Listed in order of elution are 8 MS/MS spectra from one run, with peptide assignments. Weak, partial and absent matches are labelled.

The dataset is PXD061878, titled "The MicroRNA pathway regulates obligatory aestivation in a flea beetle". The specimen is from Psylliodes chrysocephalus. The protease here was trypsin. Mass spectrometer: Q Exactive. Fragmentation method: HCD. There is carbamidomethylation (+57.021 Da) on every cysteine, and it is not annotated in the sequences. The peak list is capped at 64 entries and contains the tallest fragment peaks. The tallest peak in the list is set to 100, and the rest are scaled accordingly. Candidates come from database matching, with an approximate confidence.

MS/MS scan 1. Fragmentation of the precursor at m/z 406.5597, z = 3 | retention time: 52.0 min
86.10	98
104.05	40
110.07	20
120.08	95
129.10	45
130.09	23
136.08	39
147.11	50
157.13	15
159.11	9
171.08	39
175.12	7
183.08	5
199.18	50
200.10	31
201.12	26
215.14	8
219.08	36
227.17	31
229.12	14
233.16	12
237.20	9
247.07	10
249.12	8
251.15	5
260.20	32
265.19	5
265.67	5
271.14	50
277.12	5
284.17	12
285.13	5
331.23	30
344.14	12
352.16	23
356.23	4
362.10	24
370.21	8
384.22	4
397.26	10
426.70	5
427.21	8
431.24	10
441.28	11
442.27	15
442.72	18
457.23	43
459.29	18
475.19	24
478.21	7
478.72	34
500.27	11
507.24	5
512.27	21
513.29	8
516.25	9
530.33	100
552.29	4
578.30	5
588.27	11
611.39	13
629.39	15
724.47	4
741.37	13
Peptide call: LIDDMVAQAIK via the M+1 peak
How sure: 99%
Peaks accounted for:
* 147.11 = y1
* 260.20 = y2
* 331.23 = y3
* 459.29 = y4
* 530.33 = y5
* 265.67 = y5^2
* 629.39 = y6
* 552.29 = y10^2
* 227.17 = b2
* 457.23 = b4
* 588.27 = b5
* 129.10 = y1-H2O
* 130.09 = y1-NH3
* 441.28 = y4-H2O
* 199.18 = a2
* 200.10 = AQ internal
* 201.12 = ID-CO internal
* 219.08 = DM-CO internal
* 229.12 = ID internal
* 247.07 = DM internal
* 271.14 = AQA internal
* 344.14 = IDD internal
* 362.10 = DDM internal
* 370.21 = VAQA internal
* 384.22 = AQAI internal
* 475.19 = IDDM internal
* 86.10 = L/I immonium
* 104.05 = M immonium

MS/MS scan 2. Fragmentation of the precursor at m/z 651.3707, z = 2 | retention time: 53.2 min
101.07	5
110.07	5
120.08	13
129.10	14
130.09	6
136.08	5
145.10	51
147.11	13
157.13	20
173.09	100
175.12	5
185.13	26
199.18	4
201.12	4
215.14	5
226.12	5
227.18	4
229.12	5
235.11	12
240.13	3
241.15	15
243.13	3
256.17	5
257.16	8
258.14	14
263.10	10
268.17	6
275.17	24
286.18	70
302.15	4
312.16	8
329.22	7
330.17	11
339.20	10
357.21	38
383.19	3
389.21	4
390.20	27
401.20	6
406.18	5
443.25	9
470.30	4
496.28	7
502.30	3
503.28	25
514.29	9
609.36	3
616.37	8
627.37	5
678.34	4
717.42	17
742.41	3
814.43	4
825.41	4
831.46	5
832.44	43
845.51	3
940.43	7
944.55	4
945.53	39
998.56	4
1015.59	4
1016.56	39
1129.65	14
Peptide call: TALAIDTIIN[Deamidated]QK
How sure: 99%
Peaks accounted for:
* 147.11 = y1
* 275.17 = y2
* 390.20 = y3
* 503.28 = y4
* 616.37 = y5
* 717.42 = y6
* 832.44 = y7
* 945.53 = y8
* 1016.56 = y9
* 1129.65 = y10
* 173.09 = b2
* 286.18 = b3
* 357.21 = b4
* 129.10 = y1-H2O
* 130.09 = y1-NH3
* 257.16 = y2-H2O
* 258.14 = y2-NH3
* 814.43 = y7-H2O
* 998.56 = y9-H2O
* 268.17 = b3-H2O
* 339.20 = b4-H2O
* 145.10 = a2
* 329.22 = a4
* 157.13 = AL-CO internal
* 185.13 = AL internal
* 199.18 = II-CO internal
* 201.12 = ID-CO internal
* 215.14 = TI internal
* 227.18 = II internal
* 229.12 = ID internal
* 256.17 = ALA internal
* 312.16 = IDT-H2O internal
* 330.17 = IDT internal
* 401.20 = AIDT internal
* 443.25 = IDTI internal
* 101.07 = Q immonium

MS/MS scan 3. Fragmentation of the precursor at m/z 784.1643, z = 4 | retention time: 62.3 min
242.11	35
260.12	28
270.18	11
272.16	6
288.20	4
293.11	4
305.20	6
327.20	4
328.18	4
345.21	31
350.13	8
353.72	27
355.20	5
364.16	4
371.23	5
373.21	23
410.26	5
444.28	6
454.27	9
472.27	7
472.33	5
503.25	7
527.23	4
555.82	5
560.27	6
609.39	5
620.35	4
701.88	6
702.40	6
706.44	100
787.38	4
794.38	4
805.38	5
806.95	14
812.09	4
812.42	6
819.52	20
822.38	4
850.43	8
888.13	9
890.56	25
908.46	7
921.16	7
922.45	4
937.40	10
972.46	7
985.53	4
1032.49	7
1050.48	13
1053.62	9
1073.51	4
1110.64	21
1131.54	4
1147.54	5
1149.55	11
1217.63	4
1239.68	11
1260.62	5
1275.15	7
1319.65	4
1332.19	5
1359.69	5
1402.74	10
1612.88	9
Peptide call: TTGIVLDSGD[Dehydrated]GVSHTVPIYEGYALPHAILR
How sure: 40%
Alternative assignments: TTGIVLDS[Dehydrated]GDGVSHTVPIYEGYALPHAILR - 15%; TTGIVLDSGDGVS[Dehydrated]HTVPIYEGYALPHAILR - 15%; TTGIVLDSGDGVSHT[Dehydrated]VPIYEGYALPHAILR - 10%
Peaks accounted for (first sequence):
* 288.20 = y2
* 472.33 = y4
* 609.39 = y5
* 305.20 = y5^2
* 706.44 = y6
* 353.72 = y6^2
* 819.52 = y7
* 410.26 = y7^2
* 890.56 = y8
* 1053.62 = y9
* 1110.64 = y10
* 555.82 = y10^2
* 1239.68 = y11
* 620.35 = y11^2
* 1402.74 = y12
* 701.88 = y12^2
* 1612.88 = y14
* 806.95 = y14^2
* 1217.63 = y23^2
* 812.09 = y23^3
* 1275.15 = y24^2
* 850.43 = y24^3
* 888.13 = y25^3
* 921.16 = y26^3
* 260.12 = b3
* 373.21 = b4
* 472.27 = b5
* 345.21 = y6-NH3^2
* 242.11 = b3-H2O
* 355.20 = b4-H2O
* 454.27 = b5-H2O
* 444.28 = a5
* 270.18 = GIV internal
* 272.16 = TGI internal
* 293.11 = YE internal
* 328.18 = VLD internal
* 350.13 = YEG internal
* 371.23 = TGIV internal
* 503.25 = PIYE internal
* 560.27 = PIYEG internal
* 812.42 = y23^3 13C

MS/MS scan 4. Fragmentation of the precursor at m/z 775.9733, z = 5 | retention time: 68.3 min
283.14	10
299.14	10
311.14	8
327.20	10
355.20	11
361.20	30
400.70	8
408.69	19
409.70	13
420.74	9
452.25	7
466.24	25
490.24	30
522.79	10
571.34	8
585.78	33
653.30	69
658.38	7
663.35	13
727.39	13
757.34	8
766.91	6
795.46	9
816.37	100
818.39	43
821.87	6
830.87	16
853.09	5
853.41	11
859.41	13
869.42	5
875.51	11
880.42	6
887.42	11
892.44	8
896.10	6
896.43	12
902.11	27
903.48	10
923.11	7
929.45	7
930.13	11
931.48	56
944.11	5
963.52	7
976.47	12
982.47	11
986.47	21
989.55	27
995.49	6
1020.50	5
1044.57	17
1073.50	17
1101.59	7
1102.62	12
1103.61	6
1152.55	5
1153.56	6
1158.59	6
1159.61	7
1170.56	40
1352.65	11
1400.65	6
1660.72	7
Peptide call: RPFGISCLIGGFDDDGKPHLYQTEPSGIYYEWR via the M+2 peak
How sure: 90%
Peaks accounted for:
* 361.20 = y2
* 490.24 = y3
* 653.30 = y4
* 816.37 = y5
* 408.69 = y5^2
* 929.45 = y6
* 986.47 = y7
* 1073.50 = y8
* 1170.56 = y9
* 585.78 = y9^2
* 1400.65 = y11
* 944.11 = y24^3
* 571.34 = b5
* 818.39 = b7
* 409.70 = b7^2
* 931.48 = b8
* 466.24 = b8^2
* 1044.57 = b9
* 522.79 = b9^2
* 1101.59 = b10
* 1352.65 = b24^2
* 902.11 = b24^3
* 982.47 = b27^3
* 1152.55 = y9-H2O
* 400.70 = b7-H2O^2
* 355.20 = PSGI internal
* 1153.56 = y9-H2O 13C

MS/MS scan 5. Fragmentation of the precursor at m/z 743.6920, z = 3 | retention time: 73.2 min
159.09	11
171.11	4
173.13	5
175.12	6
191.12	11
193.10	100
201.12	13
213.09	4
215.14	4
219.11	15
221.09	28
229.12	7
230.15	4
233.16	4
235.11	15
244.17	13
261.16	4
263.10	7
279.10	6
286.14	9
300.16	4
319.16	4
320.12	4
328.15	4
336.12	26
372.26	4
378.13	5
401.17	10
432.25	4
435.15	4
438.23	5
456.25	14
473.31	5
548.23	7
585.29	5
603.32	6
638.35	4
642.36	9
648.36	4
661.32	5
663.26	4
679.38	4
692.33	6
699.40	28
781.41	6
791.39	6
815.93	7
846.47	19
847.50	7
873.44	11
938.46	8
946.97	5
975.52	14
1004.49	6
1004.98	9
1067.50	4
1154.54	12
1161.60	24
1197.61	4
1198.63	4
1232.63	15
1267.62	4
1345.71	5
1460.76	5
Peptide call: GYDFDGLDLAWEFPETKPK via the M+1 peak
How sure: 99%
Peaks accounted for:
* 244.17 = y2
* 372.26 = y3
* 473.31 = y4
* 699.40 = y6
* 846.47 = y7
* 975.52 = y8
* 1161.60 = y9
* 1232.63 = y10
* 1345.71 = y11
* 1460.76 = y12
* 815.93 = y14^2
* 873.44 = y15^2
* 946.97 = y16^2
* 1004.49 = y17^2
* 221.09 = b2
* 336.12 = b3
* 938.46 = y16-NH3^2
* 193.10 = a2
* 171.11 = GL internal
* 201.12 = LD-CO internal
* 229.12 = LD internal
* 230.15 = TK internal
* 235.11 = DF-CO internal
* 263.10 = DF internal
* 279.10 = YD internal
* 286.14 = DGL internal
* 300.16 = DLA internal
* 320.12 = FDG internal
* 328.15 = PET internal
* 378.13 = DFD internal
* 401.17 = DGLD internal
* 456.25 = PETK internal
* 159.09 = W immonium
* 1004.98 = y17^2 13C

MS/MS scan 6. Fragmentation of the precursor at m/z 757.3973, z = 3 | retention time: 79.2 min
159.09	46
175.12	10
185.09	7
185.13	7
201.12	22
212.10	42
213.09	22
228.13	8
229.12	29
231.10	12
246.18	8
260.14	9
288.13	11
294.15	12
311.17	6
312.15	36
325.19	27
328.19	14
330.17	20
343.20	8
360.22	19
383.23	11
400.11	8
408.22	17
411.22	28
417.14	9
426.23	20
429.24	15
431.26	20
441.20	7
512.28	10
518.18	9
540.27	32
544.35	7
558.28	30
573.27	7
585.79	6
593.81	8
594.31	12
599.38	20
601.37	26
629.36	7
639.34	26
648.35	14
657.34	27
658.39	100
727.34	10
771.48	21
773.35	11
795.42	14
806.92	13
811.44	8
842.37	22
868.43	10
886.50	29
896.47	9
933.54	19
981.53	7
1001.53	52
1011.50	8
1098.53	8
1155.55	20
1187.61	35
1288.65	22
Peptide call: ETVVEVPNITWDDIGGLANVK via the M+1 peak
How sure: 99%
Peaks accounted for:
* 246.18 = y2
* 360.22 = y3
* 431.26 = y4
* 601.37 = y6
* 658.39 = y7
* 771.48 = y8
* 886.50 = y9
* 1001.53 = y10
* 1187.61 = y11
* 594.31 = y11^2
* 1288.65 = y12
* 806.92 = y15^2
* 231.10 = b2
* 330.17 = b3
* 429.24 = b4
* 558.28 = b5
* 657.34 = b6
* 981.53 = b9
* 343.20 = y3-NH3
* 585.79 = y11-NH3^2
* 213.09 = b2-H2O
* 312.15 = b3-H2O
* 411.22 = b4-H2O
* 540.27 = b5-H2O
* 639.34 = b6-H2O
* 185.13 = LA internal
* 201.12 = TV internal
* 212.10 = PN internal
* 228.13 = NI internal
* 229.12 = VE internal
* 260.14 = TW-CO internal
* 288.13 = TW internal
* 311.17 = VPN internal
* 325.19 = PNI internal
* 328.19 = VVE internal
* 417.14 = WDD internal
* 426.23 = PNIT internal
* 727.34 = PNITWD internal
* 159.09 = W immonium

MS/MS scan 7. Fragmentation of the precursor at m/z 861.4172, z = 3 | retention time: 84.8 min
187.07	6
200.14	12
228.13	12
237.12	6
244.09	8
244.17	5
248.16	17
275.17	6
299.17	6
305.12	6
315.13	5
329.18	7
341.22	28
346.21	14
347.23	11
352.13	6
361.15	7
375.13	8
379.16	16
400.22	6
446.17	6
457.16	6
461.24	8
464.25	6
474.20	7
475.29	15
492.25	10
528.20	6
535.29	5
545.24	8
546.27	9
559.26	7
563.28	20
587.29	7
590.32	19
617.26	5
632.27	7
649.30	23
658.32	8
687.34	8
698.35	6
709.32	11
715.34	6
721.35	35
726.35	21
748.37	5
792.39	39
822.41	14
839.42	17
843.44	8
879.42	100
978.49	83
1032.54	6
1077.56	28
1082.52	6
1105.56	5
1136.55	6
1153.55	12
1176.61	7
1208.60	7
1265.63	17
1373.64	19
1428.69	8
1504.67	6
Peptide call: YTNLAYIGEGAYGMVVSAMDQVTK via the M+1 peak
How sure: 99%
Peaks accounted for:
* 248.16 = y2
* 347.23 = y3
* 475.29 = y4
* 590.32 = y5
* 721.35 = y6
* 792.39 = y7
* 879.42 = y8
* 978.49 = y9
* 1077.56 = y10
* 1208.60 = y11
* 1265.63 = y12
* 1428.69 = y13
* 379.16 = b3
* 492.25 = b4
* 563.28 = b5
* 726.35 = b6
* 839.42 = b7
* 1082.52 = b10
* 1153.55 = b11
* 1373.64 = b13
* 1504.67 = b14
* 361.15 = b3-H2O
* 709.32 = b6-NH3
* 822.41 = b7-NH3
* 237.12 = a2
* 464.25 = a4
* 535.29 = a5
* 698.35 = a6
* 187.07 = GE internal
* 200.14 = NL-CO internal
* 228.13 = NL internal
* 244.09 = DQ internal
* 299.17 = NLA internal
* 315.13 = GEGA internal
* 329.18 = TNL internal
* 352.13 = YGM internal
* 375.13 = MDQ internal
* 400.22 = TNLA internal
* 446.17 = AMDQ internal
* 474.20 = MDQV internal

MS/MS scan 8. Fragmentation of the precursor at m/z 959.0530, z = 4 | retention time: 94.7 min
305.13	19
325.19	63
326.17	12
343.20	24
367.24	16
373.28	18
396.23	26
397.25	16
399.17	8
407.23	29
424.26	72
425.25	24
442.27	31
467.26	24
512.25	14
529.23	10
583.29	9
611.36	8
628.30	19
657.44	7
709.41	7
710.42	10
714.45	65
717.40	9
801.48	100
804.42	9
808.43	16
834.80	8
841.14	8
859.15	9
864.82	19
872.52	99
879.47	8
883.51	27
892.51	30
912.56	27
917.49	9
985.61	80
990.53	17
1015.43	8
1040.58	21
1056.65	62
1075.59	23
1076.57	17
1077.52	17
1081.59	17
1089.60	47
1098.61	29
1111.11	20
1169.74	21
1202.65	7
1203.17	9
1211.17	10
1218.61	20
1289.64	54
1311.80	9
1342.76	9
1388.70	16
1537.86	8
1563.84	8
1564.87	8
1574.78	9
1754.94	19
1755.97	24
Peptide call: QITVPIGVLMVIFESRPDSLPQVAALAIASGNGLLLK via the M+2 peak
How sure: 90%
Peaks accounted for:
* 373.28 = y3
* 657.44 = y6
* 714.45 = y7
* 801.48 = y8
* 872.52 = y9
* 985.61 = y10
* 1056.65 = y11
* 1169.74 = y12
* 1311.80 = y14
* 343.20 = b3
* 442.27 = b4
* 892.51 = b16^2
* 1098.61 = b20^2
* 1211.17 = b22^2
* 325.19 = b3-H2O
* 326.17 = b3-NH3
* 424.26 = b4-H2O
* 425.25 = b4-NH3
* 883.51 = b16-H2O^2
* 1089.60 = b20-H2O^2
* 1202.65 = b22-NH3^2
* 367.24 = VPIG internal
* 396.23 = PQVA internal
* 467.26 = PQVAA internal
* 611.36 = PIGVLM internal